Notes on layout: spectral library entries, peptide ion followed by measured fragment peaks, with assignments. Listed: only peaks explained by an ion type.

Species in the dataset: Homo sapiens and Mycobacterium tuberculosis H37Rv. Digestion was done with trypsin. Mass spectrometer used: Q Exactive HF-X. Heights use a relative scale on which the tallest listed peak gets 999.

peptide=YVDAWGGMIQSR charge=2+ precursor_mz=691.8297
101.071, 41 "imm. Q"
136.076, 987 "imm. Y"
159.092, 443 "imm. W"
175.119, 143 "y1"
216.098, 47 "int QS"
235.144, 825 "a2"
263.139, 254 "b2"
286.140, 72 "int VDA"
373.152, 77 "int DAW"
373.184, 52 "y3-NH3"
378.165, 410 "b3"
390.209, 71 "y3"
449.204, 63 "b4"
503.292, 58 "y4"
748.377, 999 "y7"
934.458, 446 "y8"
1005.495, 217 "y9"
1120.522, 696 "y10"
1219.576, 49 "y11"
Confidence: almost certain

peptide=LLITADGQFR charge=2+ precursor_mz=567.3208
101.071, 148 "imm. Q"
120.081, 155 "imm. F"
175.119, 187 "y1"
199.180, 999 "a2"
227.175, 680 "b2"
507.267, 567 "y4"
622.294, 425 "y5"
693.330, 585 "y6"
794.377, 850 "y7"
907.464, 534 "y8"
Confidence: almost certain

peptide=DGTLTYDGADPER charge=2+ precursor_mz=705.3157
136.076, 130 "imm. Y"
173.056, 61 "b2"
175.120, 178 "y1"
187.145, 83 "int TL-CO"
197.129, 40 "int TL-H2O"
215.140, 86 "int TL"
246.109, 91 "a3"
256.093, 350 "b3-H2O"
274.104, 453 "b3"
369.177, 112 "b4-H2O"
384.189, 62 "y3-NH3"
401.215, 999 "y3"
470.226, 84 "b5-H2O"
488.234, 43 "b5"
516.245, 71 "y4"
587.278, 41 "y5"
633.290, 34 "b6-H2O"
644.302, 425 "y6"
759.329, 396 "y7"
922.392, 578 "y8"
1023.440, 700 "y9"
1136.524, 116 "y10"
Confidence: almost certain

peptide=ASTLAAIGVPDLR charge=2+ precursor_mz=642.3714
159.076, 172 "b2"
175.119, 336 "y1"
242.113, 430 "b3-H2O"
256.166, 100 "int LAA"
260.125, 101 "b3"
288.203, 817 "y2"
373.209, 110 "b4"
426.235, 155 "b5-H2O"
500.282, 275 "y4"
656.371, 999 "y6"
769.454, 485 "y7"
840.494, 701 "y8"
911.529, 451 "y9"
Confidence: almost certain

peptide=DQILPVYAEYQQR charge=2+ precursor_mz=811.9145
136.075, 43 "imm. Y"
169.133, 63 "int PV-CO"
175.119, 48 "y1"
183.149, 22 "int LP-CO"
197.128, 43 "int PV"
211.144, 37 "int LP"
216.098, 17 "a2"
226.081, 18 "b2-H2O"
227.066, 51 "b2-NH3"
244.093, 952 "b2"
329.181, 30 "a3"
339.166, 18 "b3-H2O"
340.150, 22 "b3-NH3"
357.176, 512 "b3"
470.261, 29 "b4"
577.285, 75 "y9++"
594.300, 56 "y4"
723.337, 49 "y5"
794.379, 92 "y6"
957.442, 169 "y7"
1056.506, 29 "y8"
1136.541, 39 "y9-NH3"
1153.563, 999 "y9"
1266.647, 114 "y10"
1379.729, 30 "y11"
Confidence: almost certain

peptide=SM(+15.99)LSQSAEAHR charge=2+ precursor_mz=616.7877
101.072, 22 "imm. Q"
110.072, 83 "imm. H"
171.076, 126 "b2-CH4SO"
175.119, 167 "y1"
201.124, 58 "int LS"
216.099, 32 "int SQ"
235.075, 999 "b2"
284.161, 78 "b3-CH4SO"
312.178, 102 "y2"
320.163, 30 "a3"
330.149, 24 "b3-H2O"
348.159, 152 "b3"
371.192, 35 "b4-CH4SO"
383.215, 165 "y3"
390.691, 26 "y7-H2O++"
417.182, 52 "b4-H2O"
434.206, 34 "y8-H2O++"
435.191, 71 "b4"
443.213, 59 "y8++"
499.755, 61 "y9++"
512.259, 73 "y4"
583.296, 153 "y5"
584.790, 162 "p-CH4SO++"
607.783, 45 "p-H2O++"
670.328, 448 "y6"
780.373, 27 "y7-H2O"
781.362, 86 "y7-NH3"
798.387, 357 "y7"
867.406, 48 "y8-H2O"
868.397, 121 "y8-NH3"
885.418, 902 "y8"
980.495, 31 "y9-H2O"
981.479, 63 "y9-NH3"
998.502, 714 "y9"
Confidence: almost certain